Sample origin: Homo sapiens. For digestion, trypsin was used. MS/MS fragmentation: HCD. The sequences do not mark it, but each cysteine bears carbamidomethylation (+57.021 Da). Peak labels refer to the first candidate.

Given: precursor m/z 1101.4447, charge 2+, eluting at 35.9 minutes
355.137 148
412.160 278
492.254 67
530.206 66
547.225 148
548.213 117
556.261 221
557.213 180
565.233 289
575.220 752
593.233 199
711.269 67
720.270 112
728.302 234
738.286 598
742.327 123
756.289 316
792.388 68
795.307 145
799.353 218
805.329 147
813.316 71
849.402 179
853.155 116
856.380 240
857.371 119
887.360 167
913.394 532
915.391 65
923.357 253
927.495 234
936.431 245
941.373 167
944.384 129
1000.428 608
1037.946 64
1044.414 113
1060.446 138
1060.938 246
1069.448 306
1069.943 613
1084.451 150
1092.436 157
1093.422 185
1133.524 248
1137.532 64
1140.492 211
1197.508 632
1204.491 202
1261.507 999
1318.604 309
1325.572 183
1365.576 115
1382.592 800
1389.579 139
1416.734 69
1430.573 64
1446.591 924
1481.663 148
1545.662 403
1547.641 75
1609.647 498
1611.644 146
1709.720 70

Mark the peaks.
556.261 -> y4, 742.327 -> y5, 799.353 -> y6, 856.380 -> y7, 913.394 -> y8, 1000.428 -> y9, 1204.491 -> y11, 1261.507 -> y12, 1389.579 -> y13, 1446.591 -> y14, 1609.647 -> y15, 805.329 -> y15 2+, 1044.414 -> y21 2+, 593.233 -> b8, 756.289 -> b9, 813.316 -> b10, 941.373 -> b11, 492.254 -> y4-CH4SO, 849.402 -> y8-CH4SO, 936.431 -> y9-CH4SO, 1140.492 -> y11-CH4SO, 1197.508 -> y12-CH4SO, 1325.572 -> y13-CH4SO, 1382.592 -> y14-CH4SO, 355.137 -> b6-H2O, 412.160 -> b7-H2O, 575.220 -> b8-H2O, 738.286 -> b9-H2O, 795.307 -> b10-H2O, 923.357 -> b11-H2O, 565.233 -> a8, 728.302 -> a9, 1069.448 -> precursor-CH4SO 2+, 1092.436 -> precursor-H2O 2+, 1069.943 -> precursor-CH4SO 2+ isotope

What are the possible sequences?
1. GGGGSGGYYGQGGM[Oxidation]SGGGWR[Methyl]GM[Oxidation]Y	secure

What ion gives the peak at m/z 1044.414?
m/z 1044.414 corresponds to y21 2+, i.e. the last 21 residues (GGSGGYYGQGGMSGGGWRGMY), charge 2+.

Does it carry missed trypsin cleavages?
Zero missed sites.

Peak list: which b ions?
b8, b9, b10 and b11.